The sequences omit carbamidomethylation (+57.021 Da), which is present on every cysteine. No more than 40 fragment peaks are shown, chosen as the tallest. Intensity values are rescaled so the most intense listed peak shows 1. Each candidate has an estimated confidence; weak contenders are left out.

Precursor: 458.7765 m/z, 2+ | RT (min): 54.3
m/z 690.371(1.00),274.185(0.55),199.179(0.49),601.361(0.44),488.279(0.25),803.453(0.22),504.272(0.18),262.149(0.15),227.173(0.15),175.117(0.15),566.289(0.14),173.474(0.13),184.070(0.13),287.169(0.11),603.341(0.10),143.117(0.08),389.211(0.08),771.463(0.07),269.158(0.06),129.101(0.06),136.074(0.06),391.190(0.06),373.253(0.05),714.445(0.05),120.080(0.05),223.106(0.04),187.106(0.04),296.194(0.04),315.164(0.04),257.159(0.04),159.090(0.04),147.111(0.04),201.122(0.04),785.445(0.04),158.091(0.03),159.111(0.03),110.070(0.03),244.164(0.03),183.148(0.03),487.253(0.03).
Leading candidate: ILSVLESR
Estimated probability: 99%
Elemental formula: C40H73N11O13
Calculated monoisotopic mass: 915.5389 Da
Error: -0.5 ppm
Explained intensity: 51%
Bond coverage: 7 of 7
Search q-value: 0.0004
Observed mass: 915.538 Da
Order taken from the database: none
Interpreted peaks:
m/z 690.371(1.00) y6,274.185(0.55) ?,199.179(0.49) a2,601.361(0.44) ?,488.279(0.25) ?,803.453(0.22) y7,504.272(0.18) y4,262.149(0.15) y2,227.173(0.15) b2,175.117(0.15) y1,566.289(0.14) ?,173.474(0.13) ?,184.070(0.13) ?,287.169(0.11) ?,603.341(0.10) y5,143.117(0.08) ?,389.211(0.08) ?,771.463(0.07) ?,269.158(0.06) ?,129.101(0.06) ?,136.074(0.06) ?,391.190(0.06) y3,373.253(0.05) ?,714.445(0.05) ?,120.080(0.05) ?,223.106(0.04) ?,187.106(0.04) int SV,296.194(0.04) b3-H2O,315.164(0.04) ?,257.159(0.04) ?,159.090(0.04) ?,147.111(0.04) ?,201.122(0.04) int LS,785.445(0.04) y7-H2O,158.091(0.03) y1-NH3,159.111(0.03) int SV-CO,110.070(0.03) ?,244.164(0.03) ?,183.148(0.03) ?,487.253(0.03) ?.
Looks chimeric with: GSGLLVDVR (2+), giving y2 274.19, b4 315.16, y3 389.21, y4 488.28, y5 601.36, y6 714.45, y7 771.46

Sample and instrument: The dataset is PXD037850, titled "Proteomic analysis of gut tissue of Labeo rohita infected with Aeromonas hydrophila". Source organism: Labeo rohita. The sample: material: intestine tissue; treatment: vehicle (PBS injection); time: 48 hours post infection. Digest: trypsin. MS/MS on Orbitrap Fusion, fragmentation by HCD.